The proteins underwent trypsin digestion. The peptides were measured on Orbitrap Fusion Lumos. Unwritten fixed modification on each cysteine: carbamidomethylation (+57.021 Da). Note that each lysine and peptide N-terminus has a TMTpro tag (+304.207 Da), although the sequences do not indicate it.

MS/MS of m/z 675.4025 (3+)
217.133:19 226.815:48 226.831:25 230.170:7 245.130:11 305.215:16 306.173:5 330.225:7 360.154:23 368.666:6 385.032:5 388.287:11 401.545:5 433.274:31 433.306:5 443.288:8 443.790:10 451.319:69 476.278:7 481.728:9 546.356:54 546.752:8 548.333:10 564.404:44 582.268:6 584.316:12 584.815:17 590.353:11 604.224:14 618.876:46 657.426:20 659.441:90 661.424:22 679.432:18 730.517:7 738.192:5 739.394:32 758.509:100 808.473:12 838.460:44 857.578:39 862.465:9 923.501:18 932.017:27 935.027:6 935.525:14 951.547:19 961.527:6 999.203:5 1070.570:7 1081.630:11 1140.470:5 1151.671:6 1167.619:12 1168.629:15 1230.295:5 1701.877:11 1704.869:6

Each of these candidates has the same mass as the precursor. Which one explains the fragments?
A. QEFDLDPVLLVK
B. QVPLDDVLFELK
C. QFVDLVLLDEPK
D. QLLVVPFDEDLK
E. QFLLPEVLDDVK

D

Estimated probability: 0.99
What each peak is: 217.133 [internal PF-CO], 245.130 [internal PF], 305.215 [tag ion], 360.154 [internal PFD], 433.274 [b1], 433.306 [y1-H2O], 451.319 [y1], 546.356 [b2], 564.404 [y2], 584.316 [y7 2+], 604.224 [internal PFDED], 659.441 [b3], 661.424 [y3-H2O], 679.432 [y3], 730.517 [a4], 758.509 [b4], 808.473 [y4], 857.578 [b5], 923.501 [y5], 1070.570 [y6], 1167.619 [y7], 1168.629 [y7 iso1]